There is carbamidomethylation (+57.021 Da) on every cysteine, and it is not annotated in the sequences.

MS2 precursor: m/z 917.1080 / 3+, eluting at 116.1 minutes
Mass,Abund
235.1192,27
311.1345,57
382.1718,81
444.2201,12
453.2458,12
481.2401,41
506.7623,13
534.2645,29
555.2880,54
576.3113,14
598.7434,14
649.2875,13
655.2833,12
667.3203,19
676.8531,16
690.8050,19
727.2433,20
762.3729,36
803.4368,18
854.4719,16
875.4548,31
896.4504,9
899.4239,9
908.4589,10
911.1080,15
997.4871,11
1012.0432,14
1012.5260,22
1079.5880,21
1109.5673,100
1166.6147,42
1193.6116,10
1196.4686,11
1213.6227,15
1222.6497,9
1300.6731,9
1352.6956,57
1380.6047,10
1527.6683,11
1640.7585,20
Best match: EGCNEHPICVIAFLPHILDSGASGR
Confidence: 0.90
Modified residues: only the fixed ones | Error: -3.3 ppm | Cleavages seen: 11 of 24 | Species: Nematostella vectensis | Neutral mass: 2748.302 Da | Residues whose order the peaks leave open: E1-H6, P7-V10, S20-R25
Fragment assignments:
235.12  int HP
506.76  y10²⁺
534.26  y6
555.29  y11²⁺
576.31  int PHILD
598.74  b10²⁺
649.29  y7
655.28  b11²⁺
676.85  y13-NH3²⁺
690.81  b12²⁺
727.24  b6
762.37  y8
875.45  y9
911.11  p-H2O³⁺
1012.04  y19²⁺
1012.53  y10
1109.57  y11
1193.61  y22-NH3²⁺
1196.47  b10
1222.65  y12
1352.70  y13-NH3
1380.60  b12
1527.67  b13
1640.76  b14

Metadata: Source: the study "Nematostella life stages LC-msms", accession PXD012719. This one is from Nematostella vectensis. The digestion used trypsin. Fragmentation by HCD; spectra measured on Q Exactive.